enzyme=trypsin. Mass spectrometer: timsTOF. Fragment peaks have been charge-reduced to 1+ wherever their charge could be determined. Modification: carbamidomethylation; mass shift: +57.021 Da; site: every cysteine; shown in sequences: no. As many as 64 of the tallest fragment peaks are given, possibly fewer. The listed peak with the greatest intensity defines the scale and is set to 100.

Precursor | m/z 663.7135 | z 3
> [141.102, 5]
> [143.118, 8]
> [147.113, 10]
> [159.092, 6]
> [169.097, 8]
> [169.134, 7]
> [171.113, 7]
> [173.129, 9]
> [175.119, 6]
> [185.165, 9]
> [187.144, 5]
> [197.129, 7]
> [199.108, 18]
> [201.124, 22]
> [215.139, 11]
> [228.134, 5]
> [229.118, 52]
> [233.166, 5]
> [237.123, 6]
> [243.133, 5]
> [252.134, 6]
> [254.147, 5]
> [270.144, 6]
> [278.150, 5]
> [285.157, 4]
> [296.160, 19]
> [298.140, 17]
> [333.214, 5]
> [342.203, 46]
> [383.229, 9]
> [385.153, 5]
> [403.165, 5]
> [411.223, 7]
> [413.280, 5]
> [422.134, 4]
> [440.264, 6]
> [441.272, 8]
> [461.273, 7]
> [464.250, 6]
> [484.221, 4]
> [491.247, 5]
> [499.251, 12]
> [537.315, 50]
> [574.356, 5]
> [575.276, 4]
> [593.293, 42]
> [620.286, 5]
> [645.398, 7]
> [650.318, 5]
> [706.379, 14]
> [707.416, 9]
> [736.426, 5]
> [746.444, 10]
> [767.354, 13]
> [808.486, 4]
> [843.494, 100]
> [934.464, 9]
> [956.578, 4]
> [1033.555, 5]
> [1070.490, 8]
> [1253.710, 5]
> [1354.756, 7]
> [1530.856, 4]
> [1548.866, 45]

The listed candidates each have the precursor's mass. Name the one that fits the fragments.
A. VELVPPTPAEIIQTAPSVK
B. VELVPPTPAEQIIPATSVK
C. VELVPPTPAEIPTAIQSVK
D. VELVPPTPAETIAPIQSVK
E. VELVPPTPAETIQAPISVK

C.

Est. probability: 99%
Fragment ions: y8 = 843.494; b2 = 229.118; b3 = 342.203; y15 = 1548.866; PPTPAE internal = 593.293; a2 = 201.124; PPT internal = 296.160; PT internal = 199.108; PAE internal = 298.140; EL-CO internal = 215.139; y1 = 147.113; y7 = 746.444; IPTA internal = 383.229; PA internal = 169.097; b4 = 441.272; y4 = 461.273; PT-CO internal = 171.113; VP internal = 197.129; PAEI internal = 411.223; y13 = 1354.756; y6 = 645.398; VP-CO internal = 169.134; TPA internal = 270.144; PPTPA internal = 464.250; TPA-H2O internal = 252.134; EL internal = 243.133; y5 = 574.356; y12 = 1253.710; b7 = 736.426; y3 = 333.214; b10 = 1033.555; PPT-H2O internal = 278.150; PA-CO internal = 141.102; y15-H2O = 1530.856; y9 = 956.578